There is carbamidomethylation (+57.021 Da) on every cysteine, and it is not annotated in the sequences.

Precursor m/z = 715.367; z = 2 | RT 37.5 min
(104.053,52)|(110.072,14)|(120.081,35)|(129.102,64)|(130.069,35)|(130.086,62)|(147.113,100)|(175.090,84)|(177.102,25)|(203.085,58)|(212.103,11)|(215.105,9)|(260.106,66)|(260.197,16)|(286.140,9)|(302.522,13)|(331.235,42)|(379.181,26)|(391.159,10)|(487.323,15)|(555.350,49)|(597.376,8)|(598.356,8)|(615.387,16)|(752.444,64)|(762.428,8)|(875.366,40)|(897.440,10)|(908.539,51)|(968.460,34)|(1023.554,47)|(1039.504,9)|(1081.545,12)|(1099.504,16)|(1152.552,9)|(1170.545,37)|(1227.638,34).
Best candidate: MAGFDGVHQGVAIK
Probability: 0.75
Runners-up: MAGFDGVHQGVALK, 0.25
The I/L forms fit the peaks equally well.
Fragment annotation, assuming the first: 147.113 -> y1 | 260.197 -> y2 | 331.235 -> y3 | 487.323 -> y5 | 615.387 -> y6 | 752.444 -> y7 | 908.539 -> y9 | 1023.554 -> y10 | 1227.638 -> y12 | 203.085 -> b2 | 260.106 -> b3 | 1099.504 -> b11 | 1170.545 -> b12 | 129.102 -> y1-H2O | 130.086 -> y1-NH3 | 598.356 -> y6-NH3 | 175.090 -> a2 | 391.159 -> int. AGFD | 104.053 -> M immonium | 110.072 -> H immonium | 120.081 -> F immonium

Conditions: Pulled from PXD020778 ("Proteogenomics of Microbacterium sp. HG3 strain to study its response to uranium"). Sample species: Microbacterium sp. Sample details: strain: HG3. Proteolysis was carried out with trypsin. What were the spectra measured on? Q Exactive HF.